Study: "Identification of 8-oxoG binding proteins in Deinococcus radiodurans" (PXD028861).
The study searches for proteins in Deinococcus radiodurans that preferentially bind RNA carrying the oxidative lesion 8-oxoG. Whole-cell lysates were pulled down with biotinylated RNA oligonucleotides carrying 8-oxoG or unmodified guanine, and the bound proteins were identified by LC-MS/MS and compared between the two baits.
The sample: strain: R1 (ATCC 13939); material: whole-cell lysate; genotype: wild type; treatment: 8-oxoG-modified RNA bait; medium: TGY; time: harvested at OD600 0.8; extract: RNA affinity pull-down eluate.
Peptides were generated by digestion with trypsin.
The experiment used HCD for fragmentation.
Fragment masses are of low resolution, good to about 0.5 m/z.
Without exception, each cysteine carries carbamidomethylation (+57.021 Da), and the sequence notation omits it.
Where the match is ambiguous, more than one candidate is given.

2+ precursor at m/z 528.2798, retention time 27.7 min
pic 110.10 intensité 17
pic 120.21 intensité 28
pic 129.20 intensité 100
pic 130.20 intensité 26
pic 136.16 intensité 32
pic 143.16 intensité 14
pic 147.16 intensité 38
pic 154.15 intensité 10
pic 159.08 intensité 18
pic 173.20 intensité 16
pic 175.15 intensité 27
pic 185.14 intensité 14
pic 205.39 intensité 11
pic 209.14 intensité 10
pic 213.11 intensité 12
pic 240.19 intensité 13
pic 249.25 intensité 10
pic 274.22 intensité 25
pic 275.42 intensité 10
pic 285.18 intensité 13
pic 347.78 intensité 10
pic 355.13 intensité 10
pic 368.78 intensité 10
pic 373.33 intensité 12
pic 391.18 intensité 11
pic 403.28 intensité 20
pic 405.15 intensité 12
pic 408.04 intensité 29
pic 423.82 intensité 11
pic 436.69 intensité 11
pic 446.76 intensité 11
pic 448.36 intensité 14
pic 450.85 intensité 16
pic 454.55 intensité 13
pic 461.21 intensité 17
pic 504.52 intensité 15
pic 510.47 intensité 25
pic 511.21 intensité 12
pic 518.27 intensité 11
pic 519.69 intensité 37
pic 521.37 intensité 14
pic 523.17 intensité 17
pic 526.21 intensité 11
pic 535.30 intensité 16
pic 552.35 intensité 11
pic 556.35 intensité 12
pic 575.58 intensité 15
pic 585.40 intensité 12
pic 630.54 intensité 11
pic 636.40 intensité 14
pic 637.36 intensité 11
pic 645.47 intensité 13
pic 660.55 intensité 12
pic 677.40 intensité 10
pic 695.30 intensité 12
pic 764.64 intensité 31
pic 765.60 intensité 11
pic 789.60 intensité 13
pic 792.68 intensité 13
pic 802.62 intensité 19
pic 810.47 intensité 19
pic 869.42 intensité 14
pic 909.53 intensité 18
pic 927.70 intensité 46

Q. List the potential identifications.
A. {"KYQDQFVK": 0.99}

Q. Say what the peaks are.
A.
ion	m/z
y1+	147.16
y4+	521.37
y5+	636.40
y6+	764.64
y7+	927.70
b4+	535.30
b6+	810.47
b7+	909.53
y1-H2O+	129.20
b2-H2O+	274.22
b3-NH3+	403.28
b4-NH3+	518.27
b5-H2O+	645.47
precursor-H2O++	519.69
imm F	120.21
imm Y	136.16
y6+ iso1	765.60

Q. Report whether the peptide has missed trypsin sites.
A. 1 (after K1).

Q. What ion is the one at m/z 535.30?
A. For m/z 535.30, the assignment is b4+: the first 4 residues (KYQD), charge 1+.

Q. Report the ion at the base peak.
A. That's y1-H2O+ at m/z 129.20, in other words the last residue (K), charge 1+ after loss of water.

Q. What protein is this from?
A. Dihydrolipoyllysine-residue succinyltransferase component of 2-oxoglutarate dehydrogenase complex (DR_0083, Q9RY67), residues 231 to 238.